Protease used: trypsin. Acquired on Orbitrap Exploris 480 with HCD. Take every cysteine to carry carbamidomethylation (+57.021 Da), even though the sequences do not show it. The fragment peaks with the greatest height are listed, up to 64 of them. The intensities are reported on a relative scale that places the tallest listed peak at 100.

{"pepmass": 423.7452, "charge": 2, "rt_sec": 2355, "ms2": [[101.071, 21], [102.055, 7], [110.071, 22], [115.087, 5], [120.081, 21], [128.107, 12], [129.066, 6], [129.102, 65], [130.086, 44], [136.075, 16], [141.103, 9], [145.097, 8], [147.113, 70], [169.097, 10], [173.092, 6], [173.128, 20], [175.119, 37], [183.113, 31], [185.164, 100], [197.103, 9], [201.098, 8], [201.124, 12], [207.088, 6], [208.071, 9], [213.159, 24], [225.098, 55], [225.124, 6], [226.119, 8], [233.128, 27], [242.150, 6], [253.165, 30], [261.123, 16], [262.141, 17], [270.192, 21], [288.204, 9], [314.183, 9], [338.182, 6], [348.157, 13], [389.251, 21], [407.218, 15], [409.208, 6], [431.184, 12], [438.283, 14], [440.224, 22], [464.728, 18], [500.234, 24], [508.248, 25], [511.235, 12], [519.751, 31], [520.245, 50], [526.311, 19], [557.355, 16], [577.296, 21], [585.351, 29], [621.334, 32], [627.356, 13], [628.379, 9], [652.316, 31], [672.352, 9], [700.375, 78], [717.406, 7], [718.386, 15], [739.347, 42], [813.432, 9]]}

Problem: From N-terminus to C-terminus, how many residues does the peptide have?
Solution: 7 amino acid residues.

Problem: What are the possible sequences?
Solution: LRPAFDK (0.90)

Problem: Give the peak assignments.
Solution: 700.375 -> b_6+, 147.113 -> y_1+, 129.102 -> y_1-H2O+, 130.086 -> y_1-NH3+, 253.165 -> b_2-NH3+, 585.351 -> b_5+, 577.296 -> y_5+, 120.081 -> imm. F, 270.192 -> b_2+, 262.141 -> y_2+, 557.355 -> a_5+, 438.283 -> b_4+, 409.208 -> y_3+

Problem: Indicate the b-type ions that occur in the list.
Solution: b2, b4, b5 and b6.

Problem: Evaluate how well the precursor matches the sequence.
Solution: -0.1 ppm, based on a calculated m/z of 423.7452.

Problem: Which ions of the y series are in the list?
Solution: y1, y2, y3 and y5.

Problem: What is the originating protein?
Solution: Acetyl-CoA acetyltransferase (atoB, P76461, Escherichia coli), residues 232 to 238; the same sequence is also encoded elsewhere (other genes: 16).